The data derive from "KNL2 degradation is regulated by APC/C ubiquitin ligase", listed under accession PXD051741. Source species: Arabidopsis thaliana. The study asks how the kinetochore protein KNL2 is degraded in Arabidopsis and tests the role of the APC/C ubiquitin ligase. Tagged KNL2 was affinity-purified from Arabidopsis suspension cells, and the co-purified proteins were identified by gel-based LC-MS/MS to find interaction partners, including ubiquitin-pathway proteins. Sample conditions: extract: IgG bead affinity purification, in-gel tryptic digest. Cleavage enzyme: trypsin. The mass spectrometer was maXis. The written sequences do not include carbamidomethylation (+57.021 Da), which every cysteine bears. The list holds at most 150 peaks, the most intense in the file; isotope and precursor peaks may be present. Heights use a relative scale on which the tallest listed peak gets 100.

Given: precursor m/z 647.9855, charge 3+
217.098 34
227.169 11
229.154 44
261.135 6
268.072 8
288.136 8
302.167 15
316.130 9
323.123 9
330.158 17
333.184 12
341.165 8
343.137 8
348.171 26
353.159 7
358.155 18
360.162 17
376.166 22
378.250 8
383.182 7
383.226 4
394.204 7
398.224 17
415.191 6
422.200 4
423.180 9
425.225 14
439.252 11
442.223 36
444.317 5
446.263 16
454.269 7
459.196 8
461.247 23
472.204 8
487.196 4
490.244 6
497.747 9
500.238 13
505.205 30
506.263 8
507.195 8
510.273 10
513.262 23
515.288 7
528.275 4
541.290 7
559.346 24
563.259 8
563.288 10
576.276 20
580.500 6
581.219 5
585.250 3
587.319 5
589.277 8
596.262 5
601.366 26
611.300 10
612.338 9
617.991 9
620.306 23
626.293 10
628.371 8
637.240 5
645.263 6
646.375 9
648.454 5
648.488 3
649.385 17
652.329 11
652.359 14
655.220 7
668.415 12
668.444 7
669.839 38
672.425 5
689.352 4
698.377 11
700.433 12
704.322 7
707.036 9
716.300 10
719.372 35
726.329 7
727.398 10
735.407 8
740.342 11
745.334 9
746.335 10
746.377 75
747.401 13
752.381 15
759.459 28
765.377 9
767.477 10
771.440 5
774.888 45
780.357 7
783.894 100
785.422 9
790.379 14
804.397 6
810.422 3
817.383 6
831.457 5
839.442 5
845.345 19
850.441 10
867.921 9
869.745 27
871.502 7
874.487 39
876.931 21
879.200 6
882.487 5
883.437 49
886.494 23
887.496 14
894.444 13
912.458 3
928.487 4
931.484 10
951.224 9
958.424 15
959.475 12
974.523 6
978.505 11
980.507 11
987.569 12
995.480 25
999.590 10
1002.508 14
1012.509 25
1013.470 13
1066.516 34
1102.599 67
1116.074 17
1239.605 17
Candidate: [+42.0106]-FWEVVNLEHGIDQTGR
Confidence: 80%
Also possible: none of these (prob. 20%)
Fragment assignments: 333.184 = y3, 348.171 = a2, 358.155 = b2-H2O, 376.166 = b2, 442.223 = y8 2+, 461.247 = y4, 487.196 = b3-H2O, 497.747 = y9-H2O 2+, 505.205 = b3, 563.288 = y10 2+, 576.276 = y5, 611.300 = y11-H2O 2+, 620.306 = y11 2+, 669.839 = y12 2+, 689.352 = y6, 719.372 = y13 2+, 746.377 = y7, 774.888 = y14-H2O 2+, 783.894 = y14 2+, 817.383 = b6, 867.921 = y15-H2O 2+, 876.931 = y15 2+, 883.437 = y8, 912.458 = b7-H2O, 1239.605 = y11